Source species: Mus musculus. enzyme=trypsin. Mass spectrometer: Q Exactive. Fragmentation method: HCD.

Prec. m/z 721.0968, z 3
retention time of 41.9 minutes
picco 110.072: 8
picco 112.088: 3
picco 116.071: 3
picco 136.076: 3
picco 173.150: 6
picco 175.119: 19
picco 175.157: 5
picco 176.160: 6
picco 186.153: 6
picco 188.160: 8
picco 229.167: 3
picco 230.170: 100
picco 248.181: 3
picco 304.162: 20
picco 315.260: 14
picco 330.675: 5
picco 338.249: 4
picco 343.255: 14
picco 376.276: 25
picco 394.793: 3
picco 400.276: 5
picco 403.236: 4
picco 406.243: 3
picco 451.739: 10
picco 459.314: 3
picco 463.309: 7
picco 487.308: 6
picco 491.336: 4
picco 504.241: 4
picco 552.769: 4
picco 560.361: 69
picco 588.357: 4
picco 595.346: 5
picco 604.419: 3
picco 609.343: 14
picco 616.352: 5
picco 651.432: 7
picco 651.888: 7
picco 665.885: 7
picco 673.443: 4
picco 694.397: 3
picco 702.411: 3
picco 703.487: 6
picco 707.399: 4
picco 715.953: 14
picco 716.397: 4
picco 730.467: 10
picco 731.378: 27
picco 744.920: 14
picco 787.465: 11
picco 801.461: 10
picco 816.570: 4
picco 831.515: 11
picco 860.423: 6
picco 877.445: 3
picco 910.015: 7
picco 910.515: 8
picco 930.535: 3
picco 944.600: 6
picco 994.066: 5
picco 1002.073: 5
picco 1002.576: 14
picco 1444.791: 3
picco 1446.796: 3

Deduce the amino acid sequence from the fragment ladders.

The precursor has m/z 721.0968 and charge 3+, which gives a neutral mass of 2160.269 Da.

The y series goes from the C-terminus, and its starting value is water plus a proton (19.018):
y1 376.276: +357.258 = K(+229.16)
y2 463.309: +87.033 = S
y3 560.361: +97.052 = P
y4 673.443: +113.082 = L/I
y5 730.467: +57.024 = G
y6 831.515: +101.048 = T
y7 944.600: +113.085 = L/I
Mass difference, last y ion to MH+: 1216.68 = residues not identified by this step

We read the b series from the N-terminus, starting from a proton (1.007):
b1 343.255: +342.248 = L/I with the terminal +229.16
b2 400.276: +57.021 = G
b3 487.308: +87.032 = S
b4 616.352: +129.044 = E
b5 731.378: +115.026 = D
b6 860.423: +129.045 = E

b 860.423 plus y 944.600 differs from the neutral mass plus two protons by 357.26 = K(+229.16)

The spectrum is assigned to [TMT6plex]-IGSEDEK[TMT6plex]LTGLPSK[TMT6plex], calculated mass 2160.261 Da. The ladders do not distinguish L from I.

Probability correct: 99%
Interpreted peaks: [(376.276, "y1"), (463.309, "y2"), (560.361, "y3"), (673.443, "y4"), (730.467, "y5"), (831.515, "y6"), (944.600, "y7"), (651.432, "y8 2+"), (715.953, "y9 2+"), (910.015, "y13 2+"), (343.255, "b1"), (400.276, "b2"), (487.308, "b3"), (616.352, "b4"), (731.378, "b5"), (860.423, "b6"), (609.343, "b7 2+"), (665.885, "b8 2+"), (744.920, "b10 2+"), (801.461, "b11 2+"), (707.399, "b9-H2O 2+"), (315.260, "a1"), (459.314, "a3"), (588.357, "a4"), (230.170, "tag ion"), (910.515, "y13 2+ 13C")]